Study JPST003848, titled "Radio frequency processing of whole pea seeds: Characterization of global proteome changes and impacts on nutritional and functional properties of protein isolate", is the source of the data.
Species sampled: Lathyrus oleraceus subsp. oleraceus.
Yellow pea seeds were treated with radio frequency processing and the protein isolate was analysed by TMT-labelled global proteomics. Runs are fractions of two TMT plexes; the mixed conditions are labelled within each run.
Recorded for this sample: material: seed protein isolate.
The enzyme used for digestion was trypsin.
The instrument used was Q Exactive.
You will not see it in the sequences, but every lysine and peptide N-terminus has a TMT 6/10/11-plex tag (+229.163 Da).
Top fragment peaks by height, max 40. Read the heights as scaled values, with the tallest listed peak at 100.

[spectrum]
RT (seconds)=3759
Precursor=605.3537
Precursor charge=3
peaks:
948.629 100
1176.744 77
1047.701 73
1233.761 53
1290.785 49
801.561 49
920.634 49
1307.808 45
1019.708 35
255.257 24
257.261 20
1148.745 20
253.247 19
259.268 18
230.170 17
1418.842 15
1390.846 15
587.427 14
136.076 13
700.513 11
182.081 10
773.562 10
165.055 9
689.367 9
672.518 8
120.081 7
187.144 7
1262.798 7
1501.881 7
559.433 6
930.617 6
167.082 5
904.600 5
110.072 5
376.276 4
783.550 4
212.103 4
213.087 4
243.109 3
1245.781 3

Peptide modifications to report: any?
No modifications to list.

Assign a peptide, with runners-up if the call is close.
KLTFVEGGQTLY (firm, 99%)

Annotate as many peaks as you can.
mz,ion
182.08,y1
587.43,b1
700.51,b2
801.56,b3
948.63,b4
1047.70,b5
1176.74,b6
1233.76,b7
1290.79,b8
1418.84,b9
783.55,b3-H2O
930.62,b4-H2O
1501.88,b10-H2O
559.43,a1
672.52,a2
773.56,a3
920.63,a4
1019.71,a5
1148.75,a6
1390.85,a9
243.11,internal-GGQ
120.08,immonium F
136.08,immonium Y
230.17,intact tag

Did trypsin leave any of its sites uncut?
Count: 1. Location: after K1.

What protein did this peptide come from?
ABA-responsive protein ABR18 (Q06930, Pisum sativum), residues 55 to 66; number of other genes with the same peptide: 3.